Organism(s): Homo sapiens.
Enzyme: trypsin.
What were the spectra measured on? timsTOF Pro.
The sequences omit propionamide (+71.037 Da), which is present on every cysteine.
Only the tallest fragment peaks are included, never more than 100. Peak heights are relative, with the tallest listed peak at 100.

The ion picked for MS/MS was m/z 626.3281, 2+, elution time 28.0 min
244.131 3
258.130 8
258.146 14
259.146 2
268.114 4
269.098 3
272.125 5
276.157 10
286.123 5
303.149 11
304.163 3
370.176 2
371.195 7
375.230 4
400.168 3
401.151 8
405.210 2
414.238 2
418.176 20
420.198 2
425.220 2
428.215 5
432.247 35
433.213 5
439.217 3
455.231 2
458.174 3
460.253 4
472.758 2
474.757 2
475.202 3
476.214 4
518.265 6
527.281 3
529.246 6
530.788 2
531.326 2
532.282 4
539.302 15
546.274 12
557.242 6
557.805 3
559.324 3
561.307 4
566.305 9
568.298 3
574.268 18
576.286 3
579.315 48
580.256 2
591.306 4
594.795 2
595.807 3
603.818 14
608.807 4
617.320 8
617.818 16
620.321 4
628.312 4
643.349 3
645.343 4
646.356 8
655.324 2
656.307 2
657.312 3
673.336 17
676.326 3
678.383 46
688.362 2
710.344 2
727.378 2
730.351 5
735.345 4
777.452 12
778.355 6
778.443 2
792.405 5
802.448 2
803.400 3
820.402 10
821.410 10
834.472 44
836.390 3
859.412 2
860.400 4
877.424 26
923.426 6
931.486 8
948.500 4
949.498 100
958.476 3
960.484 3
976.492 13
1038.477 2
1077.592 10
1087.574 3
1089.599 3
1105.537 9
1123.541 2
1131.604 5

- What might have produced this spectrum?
  CKDGVVFGVEK [very strong, 99%]

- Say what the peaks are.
  y(9) (949.50), y(5) (579.32), y(6) (678.38), y(8) (834.47), y(4) (432.25), b(8) (877.42), b(3) (418.18), b(5) (574.27), b(6) (673.34), prec-NH3(2+) (617.82), y(10)(2+) (539.30), y(2)-H2O (258.15), b(9) (976.49), a(5) (546.27), y(7) (777.45), b(2) (303.15), y(10) (1077.59), y(2) (276.16), b(7) M+1 (821.41), b(7) (820.40), b(10) (1105.54), b(3)-NH3 (401.15), prec-H2O(2+) (617.32), y(9)-H2O (931.49), int. DGVV (371.20), b(5)-NH3 (557.24), int. FGVE (433.21), b(2)-NH3 (286.12), int. DGV (272.13), a(7) (792.41), y(3) (375.23), y(5)-H2O (561.31), a(9) (948.50), a(6) (645.34), b(8)-NH3 (860.40), b(4)-NH3 (458.17), b(4) (475.20), b(8)(2+) (439.22), b(9)-H2O (958.48), b(3)-H2O (400.17), int. KD (244.13), b(8)-H2O (859.41), y(4)-H2O (414.24), y(10)-NH3(2+) (530.79), b(6)-NH3 (656.31), b(6)-H2O (655.32)